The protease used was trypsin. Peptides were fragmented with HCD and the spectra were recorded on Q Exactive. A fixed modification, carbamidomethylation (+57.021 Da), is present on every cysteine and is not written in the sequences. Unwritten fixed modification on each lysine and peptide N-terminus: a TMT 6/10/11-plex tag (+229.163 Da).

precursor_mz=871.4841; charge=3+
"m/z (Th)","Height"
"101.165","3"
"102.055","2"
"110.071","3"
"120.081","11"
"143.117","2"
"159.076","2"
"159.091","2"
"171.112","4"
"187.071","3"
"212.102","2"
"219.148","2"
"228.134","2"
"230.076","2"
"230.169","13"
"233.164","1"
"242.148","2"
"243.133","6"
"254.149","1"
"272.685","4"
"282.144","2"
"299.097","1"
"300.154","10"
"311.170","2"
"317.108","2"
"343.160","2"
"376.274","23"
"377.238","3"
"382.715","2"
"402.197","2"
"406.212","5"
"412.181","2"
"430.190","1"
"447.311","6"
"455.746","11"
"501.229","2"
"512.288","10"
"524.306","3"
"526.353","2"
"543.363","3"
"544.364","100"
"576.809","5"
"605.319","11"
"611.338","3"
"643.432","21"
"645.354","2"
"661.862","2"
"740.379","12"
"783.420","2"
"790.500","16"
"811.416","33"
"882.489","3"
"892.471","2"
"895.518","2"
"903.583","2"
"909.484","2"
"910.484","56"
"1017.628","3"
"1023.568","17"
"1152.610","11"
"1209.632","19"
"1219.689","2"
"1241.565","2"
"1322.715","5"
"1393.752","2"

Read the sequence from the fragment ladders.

Converting the precursor at m/z 871.4841 (3+) to neutral mass gives 2611.430 Da.

y ions in order from the C-terminus, measured from water plus a proton (19.018):
y1 376.274: +357.256 = K(+229.16)
y2 447.311: +71.037 = A
y3 544.364: +97.053 = P
y4 643.432: +99.068 = V
y5 790.500: +147.068 = F
y6 903.583: +113.083 = L/I
y? 1017.628: +114.045 = a mass that would fit N, or G + G
y? 1219.689: +202.061 = tentatively A + M, or D + S, order unknown
Beyond the last y ion, up to the whole peptide (MH+): 1392.75 = an unresolved gap

b series read N-terminus first; origin at a proton (1.007):
b1 377.238: +376.231 = F with the terminal +229.16
b2 524.306: +147.068 = F
b3 611.338: +87.032 = S
b4 740.379: +129.041 = E
b5 811.416: +71.037 = A
b6 910.484: +99.068 = V
b7 1023.568: +113.084 = L/I
b8 1152.610: +129.042 = E
b9 1209.632: +57.022 = G
b10 1322.715: +113.083 = L/I
b11 1393.752: +71.037 = A

The steps fix FFSEAVLEGLA(202.061 Da)(114.045 Da)LFVPAK, where a mass stands for residues that they leave open. Leu and Ile weigh the same, so both are written L.

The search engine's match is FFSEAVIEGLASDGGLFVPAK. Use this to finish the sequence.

202.061 Da is SD, whose residues add up to 202.059.
114.045 Da is GG, whose residues add up to 114.043.
Calculated mass 2611.430 Da; observed 2611.430 Da.

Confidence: almost certain
Ions assigned: 376.274 [y1], 447.311 [y2], 544.364 [y3], 272.685 [y3^2], 643.432 [y4], 790.500 [y5], 903.583 [y6], 1017.628 [y8], 1219.689 [y10], 377.238 [b1], 524.306 [b2], 611.338 [b3], 740.379 [b4], 811.416 [b5], 910.484 [b6], 1023.568 [b7], 1152.610 [b8], 1209.632 [b9], 1322.715 [b10], 1393.752 [b11], 526.353 [y3-H2O], 892.471 [b6-H2O], 783.420 [a5], 882.489 [a6], 143.117 [int AV-CO], 159.076 [int AS], 171.112 [int AV], 187.071 [int EG], 228.134 [int GGL], 230.076 [int DGG], 242.148 [int GLA], 243.133 [int IE], 282.144 [int EAV-H2O], 300.154 [int EAV], 317.108 [int SDGG], 343.160 [int DGGL], 102.055 [imm(E)], 120.081 [imm(F)], 230.169 [tag ion]